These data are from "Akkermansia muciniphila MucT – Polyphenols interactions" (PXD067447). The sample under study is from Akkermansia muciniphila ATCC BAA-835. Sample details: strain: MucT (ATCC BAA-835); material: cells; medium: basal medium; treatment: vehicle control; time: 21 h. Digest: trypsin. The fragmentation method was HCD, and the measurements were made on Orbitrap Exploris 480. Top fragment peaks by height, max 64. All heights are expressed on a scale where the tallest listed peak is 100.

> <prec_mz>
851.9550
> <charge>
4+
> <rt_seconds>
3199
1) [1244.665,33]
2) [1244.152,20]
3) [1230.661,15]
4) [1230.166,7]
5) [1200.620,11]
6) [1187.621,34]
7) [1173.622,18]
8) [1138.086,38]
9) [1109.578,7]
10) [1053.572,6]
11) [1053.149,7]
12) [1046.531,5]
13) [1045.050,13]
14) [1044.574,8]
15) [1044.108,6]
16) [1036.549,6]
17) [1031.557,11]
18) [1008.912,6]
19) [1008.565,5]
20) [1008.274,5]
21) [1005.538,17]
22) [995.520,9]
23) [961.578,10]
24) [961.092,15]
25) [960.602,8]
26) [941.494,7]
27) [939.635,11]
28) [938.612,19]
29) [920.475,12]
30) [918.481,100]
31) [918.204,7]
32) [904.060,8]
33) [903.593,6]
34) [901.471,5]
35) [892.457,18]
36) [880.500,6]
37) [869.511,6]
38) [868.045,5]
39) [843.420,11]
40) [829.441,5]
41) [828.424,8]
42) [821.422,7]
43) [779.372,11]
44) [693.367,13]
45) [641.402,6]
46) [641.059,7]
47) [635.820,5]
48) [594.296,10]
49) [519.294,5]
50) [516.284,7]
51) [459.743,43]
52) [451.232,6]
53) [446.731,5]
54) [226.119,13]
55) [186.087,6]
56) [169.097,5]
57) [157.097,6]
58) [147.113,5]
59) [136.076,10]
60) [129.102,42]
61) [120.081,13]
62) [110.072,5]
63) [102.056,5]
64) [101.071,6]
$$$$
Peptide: AGRTETYILPSWICRELVEGVLPQVQQYR (fairly high, 90%)
Elemental formula: C153H242N42O44S
Monoisotopic mass: 3403.7711 Da
Precursor mass error: +5.8 ppm
Cleavages seen: 13 of 28
Protein match: PDZ/DHR/GLGF domain protein (Amuc_0175, B2ULX5)
Location: 319-347
Observed mass: 3403.791 Da
Ion assignments:
101.071 → a2
102.056 → Imm-E
129.102 → int(GV-CO)
136.076 → Imm-Y
157.097 → int(GV)
226.119 → int(PQ)
446.731 → b8 2+
451.232 → y7-NH3 2+
459.743 → y7 2+
516.284 → y8 2+
594.296 → y4
693.367 → y5
779.372 → b7
821.422 → y6
829.441 → y14 2+
892.457 → b8
918.481 → y7
995.520 → b17 2+
1005.538 → b9
1031.557 → y8
1036.549 → b18-NH3 2+
1045.050 → b18 2+
1109.578 → b19 2+
1138.086 → b20 2+
1187.621 → b21 2+
1200.620 → y20 2+
1244.152 → b22 2+
1244.665 → b22 2+ iso1